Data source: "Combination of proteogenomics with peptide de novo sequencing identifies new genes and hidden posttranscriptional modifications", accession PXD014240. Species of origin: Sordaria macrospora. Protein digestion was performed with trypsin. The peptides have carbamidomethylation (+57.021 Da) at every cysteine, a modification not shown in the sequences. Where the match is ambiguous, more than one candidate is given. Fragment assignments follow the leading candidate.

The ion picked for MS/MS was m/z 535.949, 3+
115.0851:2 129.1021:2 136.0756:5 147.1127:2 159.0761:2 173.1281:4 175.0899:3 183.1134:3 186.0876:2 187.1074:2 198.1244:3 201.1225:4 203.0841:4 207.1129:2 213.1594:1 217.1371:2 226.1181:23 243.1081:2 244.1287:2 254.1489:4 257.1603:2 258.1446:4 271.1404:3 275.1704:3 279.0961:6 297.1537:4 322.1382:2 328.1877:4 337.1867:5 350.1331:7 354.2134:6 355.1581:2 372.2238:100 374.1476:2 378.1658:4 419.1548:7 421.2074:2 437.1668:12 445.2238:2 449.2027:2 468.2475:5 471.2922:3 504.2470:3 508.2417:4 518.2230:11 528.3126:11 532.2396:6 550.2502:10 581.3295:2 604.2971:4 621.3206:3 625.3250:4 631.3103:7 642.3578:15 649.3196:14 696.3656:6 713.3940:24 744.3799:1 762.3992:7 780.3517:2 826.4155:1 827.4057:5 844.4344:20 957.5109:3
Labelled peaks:
y1+ 147.1127
y2+ 275.1704
y3+ 372.2238
y4+ 471.2922
y5+ 528.3126
y6+ 642.3578
y7+ 713.3940
y8+ 844.4344
y9+ 957.5109
b2+ 201.1225
b5+ 550.2502
b6+ 649.3196
b7+ 762.3992
y1-H2O+ 129.1021
y2-H2O+ 257.1603
y2-NH3+ 258.1446
y3-H2O+ 354.2134
y6-NH3+ 625.3250
y7-NH3+ 696.3656
y8-NH3+ 827.4057
b2-H2O+ 183.1134
b3-H2O+ 254.1489
b5-H2O+ 532.2396
b6-H2O+ 631.3103
a2+ 173.1281
a6+ 621.3206
int. SA 159.0761
int. MA-CO 175.0899
int. AN 186.0876
int. PQ-CO 198.1244
int. MA 203.0841
int. VI 213.1594
int. PQ 226.1181
int. ANG 243.1081
int. NGV 271.1404
int. YD 279.0961
int. SAY 322.1382
int. DVI 328.1877
int. AYD 350.1331
int. MANG 374.1476
int. YDV 378.1658
int. SAYD 437.1668
int. AYDV 449.2027
Imm-Y 136.0756
Peptide: ISAYDVIMANGVPQK
Confidence: 0.99
Modifications: none
Monoisotopic mass: 1604.8232 Da
Explained intensity: 85%
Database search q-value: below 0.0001
Protein match: Phosphoribosylaminoimidazole-succinocarboxamide synthase (SMACR_02892, A0A8S8ZIL8)
Organism: Sordaria macrospora
Residues the ladder does not order: I1-S2, A3-D5